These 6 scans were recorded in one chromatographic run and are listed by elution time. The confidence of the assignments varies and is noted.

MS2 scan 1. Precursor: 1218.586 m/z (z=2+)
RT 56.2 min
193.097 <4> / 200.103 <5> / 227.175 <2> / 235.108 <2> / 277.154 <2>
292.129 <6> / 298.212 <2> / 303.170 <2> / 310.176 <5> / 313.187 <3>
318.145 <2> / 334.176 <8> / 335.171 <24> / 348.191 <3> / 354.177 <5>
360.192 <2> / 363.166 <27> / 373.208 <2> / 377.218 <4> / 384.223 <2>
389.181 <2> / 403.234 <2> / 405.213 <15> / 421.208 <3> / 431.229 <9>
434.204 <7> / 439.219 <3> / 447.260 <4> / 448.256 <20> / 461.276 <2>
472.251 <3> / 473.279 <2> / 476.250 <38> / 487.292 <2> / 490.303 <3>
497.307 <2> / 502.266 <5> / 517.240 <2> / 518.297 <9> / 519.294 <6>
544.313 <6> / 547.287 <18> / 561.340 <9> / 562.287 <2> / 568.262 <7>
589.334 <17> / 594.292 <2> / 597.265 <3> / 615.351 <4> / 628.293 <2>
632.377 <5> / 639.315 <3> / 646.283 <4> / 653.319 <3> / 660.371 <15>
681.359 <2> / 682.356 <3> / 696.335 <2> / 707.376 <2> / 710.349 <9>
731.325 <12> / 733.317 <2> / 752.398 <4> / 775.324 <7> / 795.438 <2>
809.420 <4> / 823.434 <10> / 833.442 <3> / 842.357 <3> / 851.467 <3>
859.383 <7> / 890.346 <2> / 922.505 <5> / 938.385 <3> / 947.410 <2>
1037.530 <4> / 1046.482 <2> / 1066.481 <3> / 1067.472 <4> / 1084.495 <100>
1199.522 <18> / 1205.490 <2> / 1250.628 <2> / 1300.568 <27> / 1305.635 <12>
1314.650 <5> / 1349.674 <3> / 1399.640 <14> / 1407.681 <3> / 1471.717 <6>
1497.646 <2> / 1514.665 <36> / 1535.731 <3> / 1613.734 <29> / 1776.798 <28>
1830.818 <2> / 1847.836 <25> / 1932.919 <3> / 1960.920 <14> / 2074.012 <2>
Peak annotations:
m/z 1084.495: y8
m/z 476.250: b5
m/z 1514.665: y12
m/z 1613.734: y13
m/z 1776.798: y14
m/z 363.166: b4
m/z 1300.568: y10
m/z 1847.836: y15
m/z 335.171: a4
m/z 448.256: a5
m/z 1199.522: y9
m/z 589.334: b6
m/z 405.213: int AGYI
m/z 660.371: b7
m/z 1399.640: y11
m/z 1960.920: y16
m/z 731.325: y5
m/z 823.434: b8
m/z 561.340: a6
m/z 334.176: int GYI
m/z 568.262: y4
m/z 859.383: y6
m/z 775.324: int PQQYEE
m/z 292.129: int QY
m/z 310.176: y2
m/z 200.103: b3
m/z 632.377: a7
m/z 354.177: int PQQ
m/z 922.505: b9
m/z 1067.472: y8-NH3
m/z 447.260: int GYII
m/z 1037.530: b10
m/z 646.283: int PQQYE
m/z 842.357: y6-NH3
m/z 1066.481: y8-H2O
m/z 439.219: y3
m/z 348.191: int IAY
m/z 421.208: y3-H2O
m/z 298.212: int IIA
m/z 795.438: a8
m/z 517.240: int PQQY
m/z 277.154: int YI
m/z 2074.012: y17
m/z 1497.646: y12-NH3
m/z 461.276: int YIIA
m/z 227.175: int II
m/z 235.108: int AY
m/z 1830.818: y15-NH3
Top candidate: AAGYIIAYVDVTDPQQYEEYK [firm]
PTMs: none
Bond coverage: 16 of 20
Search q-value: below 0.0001

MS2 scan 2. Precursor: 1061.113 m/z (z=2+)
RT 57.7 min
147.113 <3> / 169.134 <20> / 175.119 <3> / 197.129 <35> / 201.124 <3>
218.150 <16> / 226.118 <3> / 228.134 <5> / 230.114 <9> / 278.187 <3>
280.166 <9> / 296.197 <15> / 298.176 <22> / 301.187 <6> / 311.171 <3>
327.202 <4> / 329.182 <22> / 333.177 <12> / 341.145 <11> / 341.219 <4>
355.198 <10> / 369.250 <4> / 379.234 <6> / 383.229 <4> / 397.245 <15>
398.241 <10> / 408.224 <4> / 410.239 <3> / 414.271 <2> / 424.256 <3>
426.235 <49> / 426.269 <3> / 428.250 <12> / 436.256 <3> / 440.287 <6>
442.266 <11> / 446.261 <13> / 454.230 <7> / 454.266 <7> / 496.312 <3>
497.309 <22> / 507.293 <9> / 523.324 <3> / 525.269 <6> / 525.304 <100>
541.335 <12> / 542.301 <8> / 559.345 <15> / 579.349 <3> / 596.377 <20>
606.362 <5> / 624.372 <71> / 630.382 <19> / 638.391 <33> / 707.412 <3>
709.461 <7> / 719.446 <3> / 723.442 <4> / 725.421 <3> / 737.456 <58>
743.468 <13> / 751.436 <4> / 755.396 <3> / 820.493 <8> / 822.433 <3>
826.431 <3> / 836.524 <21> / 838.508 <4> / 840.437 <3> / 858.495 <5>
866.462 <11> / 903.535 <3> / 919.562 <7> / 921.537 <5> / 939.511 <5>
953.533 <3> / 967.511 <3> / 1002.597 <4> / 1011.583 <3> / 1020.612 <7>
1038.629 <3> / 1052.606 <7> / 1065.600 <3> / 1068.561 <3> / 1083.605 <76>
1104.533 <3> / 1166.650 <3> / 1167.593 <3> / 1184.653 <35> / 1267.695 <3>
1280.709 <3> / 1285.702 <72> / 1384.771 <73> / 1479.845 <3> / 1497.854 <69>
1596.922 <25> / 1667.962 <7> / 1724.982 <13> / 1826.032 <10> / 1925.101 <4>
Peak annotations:
m/z 525.304: b6
m/z 1083.605: y10
m/z 1384.771: y13
m/z 1285.702: y12
m/z 624.372: b7
m/z 1497.854: y14
m/z 737.456: b8
m/z 426.235: int PVTGA
m/z 197.129: b2
m/z 1184.653: y11
m/z 1596.922: y15
m/z 497.309: a6
m/z 329.182: int VTGA
m/z 298.176: int PVT
m/z 836.524: b9
m/z 596.377: a7
m/z 169.134: a2
m/z 630.382: y6
m/z 218.150: y2
m/z 397.245: b4
m/z 559.345: y5
m/z 296.197: b3
m/z 743.468: y7
m/z 1724.982: y17
m/z 446.261: y4
m/z 541.335: y5-H2O
m/z 333.177: y3
m/z 428.250: y4-H2O
m/z 341.145: int PQD
m/z 355.198: int PVTG
m/z 1826.032: y18
m/z 507.293: b6-H2O
m/z 230.114: int TGA
m/z 280.166: int PVT-H2O
m/z 542.301: y10++
m/z 709.461: a8
m/z 454.266: b5
m/z 1020.612: b11-H2O
m/z 1667.962: y16
m/z 1052.606: precursor-NH3++
m/z 454.230: int PQDI
m/z 919.562: b10-H2O
m/z 525.269: int PQDIA
m/z 379.234: b4-H2O
m/z 606.362: b7-H2O
m/z 858.495: y8
m/z 228.134: int GAV
m/z 341.219: int GAVI
m/z 1925.101: y19
m/z 369.250: a4
m/z 719.446: b8-H2O
m/z 147.113: y1
m/z 1038.629: b11
m/z 426.269: a5
m/z 201.124: y2-NH3
m/z 1267.695: y12-H2O
m/z 1166.650: y11-H2O
m/z 226.118: int PQ
m/z 1479.845: y14-H2O
m/z 278.187: b3-H2O
m/z 436.256: b5-H2O
m/z 1011.583: y20++
m/z 1065.600: y10-H2O
Top candidate: VPVTGAVIVTTPQDIALLDAK [firm]
PTMs: none
Bond coverage: 19 of 20
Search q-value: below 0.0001

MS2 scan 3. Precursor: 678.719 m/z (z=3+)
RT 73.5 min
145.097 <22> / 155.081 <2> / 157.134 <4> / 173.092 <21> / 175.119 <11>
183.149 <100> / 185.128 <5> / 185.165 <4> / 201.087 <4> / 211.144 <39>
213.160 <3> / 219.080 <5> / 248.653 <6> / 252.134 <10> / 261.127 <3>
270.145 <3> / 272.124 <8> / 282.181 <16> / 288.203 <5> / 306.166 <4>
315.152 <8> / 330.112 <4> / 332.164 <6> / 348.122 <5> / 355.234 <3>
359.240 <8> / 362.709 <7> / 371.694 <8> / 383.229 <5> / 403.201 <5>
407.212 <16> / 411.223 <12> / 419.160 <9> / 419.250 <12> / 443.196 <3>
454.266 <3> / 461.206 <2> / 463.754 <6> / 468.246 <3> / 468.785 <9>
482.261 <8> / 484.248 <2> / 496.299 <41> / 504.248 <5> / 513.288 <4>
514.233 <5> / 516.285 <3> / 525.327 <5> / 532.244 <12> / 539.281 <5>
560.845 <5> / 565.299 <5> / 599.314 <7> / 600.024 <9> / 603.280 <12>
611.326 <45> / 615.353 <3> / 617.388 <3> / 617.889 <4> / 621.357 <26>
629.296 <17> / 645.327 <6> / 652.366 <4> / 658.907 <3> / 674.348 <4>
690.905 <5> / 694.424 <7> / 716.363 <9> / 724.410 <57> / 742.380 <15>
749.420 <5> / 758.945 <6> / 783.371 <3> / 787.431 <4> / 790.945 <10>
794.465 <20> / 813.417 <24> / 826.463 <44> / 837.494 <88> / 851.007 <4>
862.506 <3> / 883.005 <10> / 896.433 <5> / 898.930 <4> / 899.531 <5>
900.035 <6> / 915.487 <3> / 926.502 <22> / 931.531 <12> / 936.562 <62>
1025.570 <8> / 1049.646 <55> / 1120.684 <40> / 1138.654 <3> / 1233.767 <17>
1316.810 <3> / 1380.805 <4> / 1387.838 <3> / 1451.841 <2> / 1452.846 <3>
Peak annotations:
m/z 183.149: int PI-CO
m/z 837.494: y7
m/z 936.562: y8
m/z 724.410: y6
m/z 1049.646: y9
m/z 611.326: y5
m/z 826.463: y15++
m/z 496.299: y4
m/z 1120.684: y10
m/z 211.144: int PI
m/z 621.357: y17+++
m/z 145.097: a2
m/z 173.092: b2
m/z 794.465: y15-CH4SO++
m/z 629.296: int PIAEAM[+15.9949]
m/z 1233.767: y11
m/z 282.181: int PIA
m/z 931.531: y17++
m/z 411.223: int PIAE
m/z 419.250: y7++
m/z 175.119: y1
m/z 883.005: y16++
m/z 252.134: b3-H2O
m/z 790.945: y14++
m/z 419.160: int AEAM[+15.9949]
m/z 468.785: y8++
m/z 482.261: int PIAEA
m/z 359.240: y3
m/z 272.124: int AEA
m/z 362.709: y6++
m/z 900.035: y17-CH4SO++ iso1
m/z 332.164: int AM[+15.9949]L
m/z 758.945: y14-CH4SO++
m/z 248.653: y4++
m/z 348.122: int EAM[+15.9949]
m/z 383.229: b4
m/z 899.531: y17-CH4SO++
m/z 288.203: y2
m/z 690.905: y12++
m/z 565.299: b6-H2O
m/z 219.080: int AM[+15.9949]
m/z 185.128: int IA
m/z 560.845: y10++
m/z 403.201: int AM[+15.9949]LA
m/z 525.327: y9++
m/z 157.134: int IA-CO
m/z 201.087: int AE
m/z 330.112: int EAM[+15.9949]-H2O
m/z 306.166: y5++
m/z 1380.805: y12
m/z 617.889: y11++ iso1
m/z 851.007: y16-CH4SO++
m/z 185.165: int LV-CO
m/z 617.388: y11++
m/z 213.160: int LV
m/z 454.266: b5
m/z 261.127: int M[+15.9949]L
m/z 270.145: b3
m/z 658.907: y12-CH4SO++
m/z 783.371: b8-H2O
m/z 1387.838: y13-CH4SO
m/z 1316.810: y12-CH4SO
m/z 1452.846: y13 iso1
m/z 355.234: a4
m/z 1451.841: y13
m/z 461.206: int EAM[+15.9949]L
m/z 155.081: b2-H2O
Top candidate: ATPIAEAM[+15.9949]LALVLIDHALR [firm]
PTMs: oxidation on M8
Bond coverage: 17 of 18
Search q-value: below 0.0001
Further peaks fit a co-eluting peptide: MHELSLAGGILQLLEDAAR, 3+, precursor 679.70. Ions: y6 674.348, y7 787.431, b9 896.433, y8 915.487

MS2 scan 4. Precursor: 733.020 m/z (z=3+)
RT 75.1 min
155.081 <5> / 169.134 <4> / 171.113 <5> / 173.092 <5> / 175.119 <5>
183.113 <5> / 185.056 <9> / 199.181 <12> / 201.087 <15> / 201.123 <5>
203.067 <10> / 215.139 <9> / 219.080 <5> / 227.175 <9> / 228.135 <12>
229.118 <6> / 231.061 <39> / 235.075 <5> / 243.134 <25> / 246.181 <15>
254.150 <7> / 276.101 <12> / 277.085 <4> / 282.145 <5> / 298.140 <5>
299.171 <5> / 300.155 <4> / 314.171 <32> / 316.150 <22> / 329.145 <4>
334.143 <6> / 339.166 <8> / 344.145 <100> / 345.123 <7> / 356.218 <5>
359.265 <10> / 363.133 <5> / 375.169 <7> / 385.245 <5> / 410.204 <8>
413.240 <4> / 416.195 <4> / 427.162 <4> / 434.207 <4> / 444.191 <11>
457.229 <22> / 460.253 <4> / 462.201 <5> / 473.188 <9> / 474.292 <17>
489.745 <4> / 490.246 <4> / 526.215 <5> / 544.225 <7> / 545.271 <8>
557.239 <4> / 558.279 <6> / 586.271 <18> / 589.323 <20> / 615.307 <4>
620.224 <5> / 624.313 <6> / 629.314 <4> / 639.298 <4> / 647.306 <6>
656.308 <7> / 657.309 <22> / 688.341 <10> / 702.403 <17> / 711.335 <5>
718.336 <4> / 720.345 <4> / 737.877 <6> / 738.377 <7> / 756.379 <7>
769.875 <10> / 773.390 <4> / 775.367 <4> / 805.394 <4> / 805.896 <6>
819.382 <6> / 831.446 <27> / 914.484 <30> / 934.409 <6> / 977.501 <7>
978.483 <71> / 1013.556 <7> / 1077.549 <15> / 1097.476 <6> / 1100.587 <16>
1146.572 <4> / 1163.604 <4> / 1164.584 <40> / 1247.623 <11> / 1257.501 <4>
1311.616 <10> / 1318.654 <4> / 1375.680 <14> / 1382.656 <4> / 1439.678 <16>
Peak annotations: no assignments
Top candidate: no reliable match

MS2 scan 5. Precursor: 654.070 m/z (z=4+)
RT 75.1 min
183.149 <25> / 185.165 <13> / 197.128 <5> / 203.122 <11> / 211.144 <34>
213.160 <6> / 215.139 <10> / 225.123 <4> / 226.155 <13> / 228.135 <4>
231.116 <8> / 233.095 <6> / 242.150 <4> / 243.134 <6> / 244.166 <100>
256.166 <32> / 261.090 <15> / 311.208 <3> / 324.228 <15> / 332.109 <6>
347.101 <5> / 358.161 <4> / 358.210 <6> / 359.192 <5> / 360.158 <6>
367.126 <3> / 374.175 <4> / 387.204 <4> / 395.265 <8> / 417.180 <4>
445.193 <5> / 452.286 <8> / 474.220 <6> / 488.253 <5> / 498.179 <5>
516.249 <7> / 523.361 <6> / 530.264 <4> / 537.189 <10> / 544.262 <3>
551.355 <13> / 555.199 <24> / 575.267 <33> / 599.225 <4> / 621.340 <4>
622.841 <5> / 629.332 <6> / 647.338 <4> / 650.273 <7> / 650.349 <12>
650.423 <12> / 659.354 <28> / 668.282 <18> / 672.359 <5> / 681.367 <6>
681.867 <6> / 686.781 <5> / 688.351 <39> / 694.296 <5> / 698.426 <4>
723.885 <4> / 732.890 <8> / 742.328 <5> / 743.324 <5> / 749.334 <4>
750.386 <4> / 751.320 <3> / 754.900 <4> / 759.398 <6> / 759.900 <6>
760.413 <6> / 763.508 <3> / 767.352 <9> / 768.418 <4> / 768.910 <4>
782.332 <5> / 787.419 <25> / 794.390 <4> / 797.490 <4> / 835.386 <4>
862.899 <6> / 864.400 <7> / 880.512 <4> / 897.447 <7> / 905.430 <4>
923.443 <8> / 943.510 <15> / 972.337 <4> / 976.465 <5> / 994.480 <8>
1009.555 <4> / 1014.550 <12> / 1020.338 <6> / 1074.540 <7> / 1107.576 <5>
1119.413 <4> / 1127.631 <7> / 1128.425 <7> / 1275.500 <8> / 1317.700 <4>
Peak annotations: no assignments
Top candidate: no peptide assigned

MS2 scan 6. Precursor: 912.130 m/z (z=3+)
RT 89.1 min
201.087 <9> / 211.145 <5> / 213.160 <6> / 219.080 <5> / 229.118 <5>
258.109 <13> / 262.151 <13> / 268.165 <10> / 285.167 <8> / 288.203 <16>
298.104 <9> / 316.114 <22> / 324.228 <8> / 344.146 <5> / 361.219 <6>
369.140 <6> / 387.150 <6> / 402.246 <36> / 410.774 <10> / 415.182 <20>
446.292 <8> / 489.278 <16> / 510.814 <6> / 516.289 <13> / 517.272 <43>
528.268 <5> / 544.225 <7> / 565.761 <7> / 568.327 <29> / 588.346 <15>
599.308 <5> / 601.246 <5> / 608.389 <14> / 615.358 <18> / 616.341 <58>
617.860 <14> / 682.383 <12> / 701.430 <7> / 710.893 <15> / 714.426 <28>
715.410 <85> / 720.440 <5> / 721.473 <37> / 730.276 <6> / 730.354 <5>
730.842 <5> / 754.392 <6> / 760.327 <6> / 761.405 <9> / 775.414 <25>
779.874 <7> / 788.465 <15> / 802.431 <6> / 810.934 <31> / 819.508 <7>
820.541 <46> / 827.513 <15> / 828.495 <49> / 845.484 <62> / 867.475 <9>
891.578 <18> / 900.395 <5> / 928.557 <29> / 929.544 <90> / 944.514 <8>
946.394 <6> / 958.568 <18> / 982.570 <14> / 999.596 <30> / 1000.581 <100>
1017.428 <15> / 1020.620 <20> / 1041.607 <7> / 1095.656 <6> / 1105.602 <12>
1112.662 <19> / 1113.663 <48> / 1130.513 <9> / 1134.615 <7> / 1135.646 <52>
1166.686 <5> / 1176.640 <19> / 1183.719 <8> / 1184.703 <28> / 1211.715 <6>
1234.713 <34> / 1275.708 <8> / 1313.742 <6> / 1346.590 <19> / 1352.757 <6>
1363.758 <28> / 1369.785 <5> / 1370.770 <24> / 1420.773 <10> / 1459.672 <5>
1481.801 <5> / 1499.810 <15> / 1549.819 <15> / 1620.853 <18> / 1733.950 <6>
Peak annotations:
m/z 845.484: y8
m/z 1370.770: y13-H2O
m/z 1176.640: y11
m/z 1346.590: b14
m/z 958.568: y9
m/z 489.278: y4
m/z 588.346: y5
m/z 1017.428: b11
m/z 788.465: y7
m/z 262.151: y2
m/z 1105.602: y10
m/z 1130.513: b12
m/z 1275.708: y12
m/z 701.430: y6
m/z 1041.607: y10-CH4SO
m/z 946.394: b10
m/z 361.219: y3
m/z 1211.715: y12-CH4SO
m/z 760.327: b8
m/z 1459.672: b15
Top candidate: ASGEGC[+57.0215]VVDAAITDIVAM[+15.9949]LGSLVQVSR [firm]
PTMs: carbamidomethylation on C6 and oxidation on M18
Bond coverage: 16 of 26
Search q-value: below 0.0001

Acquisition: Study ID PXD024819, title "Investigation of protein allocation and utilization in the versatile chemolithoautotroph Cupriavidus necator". The sample derives from Cupriavidus necator H16. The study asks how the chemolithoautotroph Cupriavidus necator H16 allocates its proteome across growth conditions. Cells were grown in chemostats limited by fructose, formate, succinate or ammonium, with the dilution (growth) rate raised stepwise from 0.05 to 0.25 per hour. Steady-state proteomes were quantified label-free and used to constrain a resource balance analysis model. Bead-beating lysis in urea/TEAB, DTT reduction, chloroacetamide alkylation, Lys-C and trypsin digestion, SPE cleanup; nanoLC C18 (50 cm) 90 min gradient on Q Exactive HF, data-dependent top-8 acquisition, label-free. Sample details: strain: H16 (DSM 428); genome: GCA_000009285.2; material: whole cells; setting: chemostat steady state; medium: minimal medium, ammonium limitation (fructose carbon source); dilution rate: 0.25 per hour. Peptides were produced with trypsin as the protease. Fragment spectra were generated by HCD and measured on Q Exactive HF.